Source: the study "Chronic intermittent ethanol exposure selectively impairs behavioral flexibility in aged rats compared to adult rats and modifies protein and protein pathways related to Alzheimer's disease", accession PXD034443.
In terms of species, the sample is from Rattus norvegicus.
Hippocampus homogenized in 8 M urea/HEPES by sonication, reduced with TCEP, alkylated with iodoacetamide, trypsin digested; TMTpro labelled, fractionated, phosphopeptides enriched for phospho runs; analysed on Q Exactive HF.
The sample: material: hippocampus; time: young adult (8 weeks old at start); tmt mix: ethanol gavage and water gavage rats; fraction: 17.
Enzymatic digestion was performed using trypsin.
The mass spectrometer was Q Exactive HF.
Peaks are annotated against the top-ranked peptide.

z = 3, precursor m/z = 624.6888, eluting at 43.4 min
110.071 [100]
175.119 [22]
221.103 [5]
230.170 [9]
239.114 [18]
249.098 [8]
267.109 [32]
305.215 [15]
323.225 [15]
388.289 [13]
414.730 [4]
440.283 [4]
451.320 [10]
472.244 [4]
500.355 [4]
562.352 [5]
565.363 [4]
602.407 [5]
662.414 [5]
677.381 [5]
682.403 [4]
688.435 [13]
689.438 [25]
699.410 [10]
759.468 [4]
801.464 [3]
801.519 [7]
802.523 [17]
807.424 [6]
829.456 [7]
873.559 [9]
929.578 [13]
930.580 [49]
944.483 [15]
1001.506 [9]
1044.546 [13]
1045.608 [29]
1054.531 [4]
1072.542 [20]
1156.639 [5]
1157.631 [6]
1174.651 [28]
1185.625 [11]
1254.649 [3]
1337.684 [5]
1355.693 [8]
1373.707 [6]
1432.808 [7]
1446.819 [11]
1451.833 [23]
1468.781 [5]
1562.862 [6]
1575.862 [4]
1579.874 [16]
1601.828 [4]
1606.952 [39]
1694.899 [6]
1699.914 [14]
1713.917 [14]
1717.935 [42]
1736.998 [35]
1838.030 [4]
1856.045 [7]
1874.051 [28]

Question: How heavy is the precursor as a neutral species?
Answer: Result 1871.045 Da; calc: (m/z − 1.00728) × 3.

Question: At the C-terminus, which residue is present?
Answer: Arginine (R)

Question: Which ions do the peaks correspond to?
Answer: 175.12 [y1 +R], 500.36 [y4 +IVL], 688.44 [y6 +ST], 801.52 [y7 +I], 929.58 [y9 +GA], 267.11 [b2 +HE], 699.41 [b3 +K(tmtpro)], 414.73 [b4++ +E], 472.24 [b5++ +D], 249.10 [b2-H2O], 239.11 [a2], 677.38 [int K(tmtpro)ED], 110.07 [imm(H)], 305.22 [whole tag]

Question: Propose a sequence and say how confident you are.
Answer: HEK(tmtpro)EDGAISTIVLR
Assignment confidence: very high, 99%
Lower-ranked matches: none in contention

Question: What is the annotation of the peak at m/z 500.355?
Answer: Identity of m/z 500.355: y4 - the last 4 residues (IVLR), charge 1+.